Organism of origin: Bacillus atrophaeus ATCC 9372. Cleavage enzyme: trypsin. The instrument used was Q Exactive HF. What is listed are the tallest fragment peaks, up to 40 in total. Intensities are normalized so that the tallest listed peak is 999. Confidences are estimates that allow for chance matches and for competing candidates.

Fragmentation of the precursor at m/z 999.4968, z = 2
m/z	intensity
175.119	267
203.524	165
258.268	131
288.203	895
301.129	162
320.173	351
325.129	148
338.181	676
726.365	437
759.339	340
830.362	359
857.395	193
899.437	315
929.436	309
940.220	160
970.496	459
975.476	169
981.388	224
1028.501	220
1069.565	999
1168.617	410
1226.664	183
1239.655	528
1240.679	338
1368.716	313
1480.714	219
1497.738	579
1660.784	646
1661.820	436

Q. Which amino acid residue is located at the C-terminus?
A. Arginine, R.

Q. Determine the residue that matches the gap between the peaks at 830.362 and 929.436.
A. A residue mass of 99.068, that of valine (V), matches the observed gap of 99.074.

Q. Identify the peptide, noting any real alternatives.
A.
#1 ISHYEEAVVLMHWDLR [99%]

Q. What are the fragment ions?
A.
1069.565	y8
288.203	y2
338.181	b3
1660.784	y13
1497.738	y12
1239.655	y10
970.496	y7
726.365	y5
1168.617	y9
830.362	b7
320.173	b3-H2O
759.339	b6
899.437	y14^2
1368.716	y11
929.436	b8
175.119	y1
1028.501	b9
1480.714	y12-NH3
857.395	y6
301.129	int(HY)

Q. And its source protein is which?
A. Metal-dependent carboxypeptidase (BATR1942_08895, A0ABN3ZD92), residues 17 to 32.

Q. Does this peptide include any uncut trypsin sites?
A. None.